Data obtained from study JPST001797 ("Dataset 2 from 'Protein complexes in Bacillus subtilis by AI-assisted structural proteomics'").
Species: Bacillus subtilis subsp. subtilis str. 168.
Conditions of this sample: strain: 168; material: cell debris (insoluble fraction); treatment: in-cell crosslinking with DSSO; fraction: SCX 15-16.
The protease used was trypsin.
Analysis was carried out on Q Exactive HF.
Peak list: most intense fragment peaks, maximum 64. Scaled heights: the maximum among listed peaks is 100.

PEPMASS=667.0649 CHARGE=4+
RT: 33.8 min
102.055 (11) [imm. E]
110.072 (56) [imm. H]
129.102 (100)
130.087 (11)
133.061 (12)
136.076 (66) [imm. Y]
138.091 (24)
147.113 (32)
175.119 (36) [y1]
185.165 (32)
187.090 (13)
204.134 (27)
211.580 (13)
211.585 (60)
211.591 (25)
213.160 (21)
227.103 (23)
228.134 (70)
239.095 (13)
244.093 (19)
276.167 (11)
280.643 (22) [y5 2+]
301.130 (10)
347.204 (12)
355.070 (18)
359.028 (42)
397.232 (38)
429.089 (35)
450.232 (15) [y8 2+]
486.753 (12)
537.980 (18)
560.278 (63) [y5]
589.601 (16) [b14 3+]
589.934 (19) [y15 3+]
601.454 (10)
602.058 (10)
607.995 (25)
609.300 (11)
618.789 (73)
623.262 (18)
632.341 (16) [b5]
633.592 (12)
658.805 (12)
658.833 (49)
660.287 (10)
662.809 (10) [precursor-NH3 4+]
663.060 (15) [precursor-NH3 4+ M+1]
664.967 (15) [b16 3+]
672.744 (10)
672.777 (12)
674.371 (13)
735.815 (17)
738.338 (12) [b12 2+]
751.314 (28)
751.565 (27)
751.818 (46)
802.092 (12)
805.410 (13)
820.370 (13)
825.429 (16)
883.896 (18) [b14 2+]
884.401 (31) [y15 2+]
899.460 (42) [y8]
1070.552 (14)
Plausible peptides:
  KQFLDEHNNPDHYQPELPSSNR: 90%
Bonds covered: 7 of 21 | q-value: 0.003 | Protein: Toxin YqcG (yqcG, P45942) | Precursor neutral mass: 2664.230 Da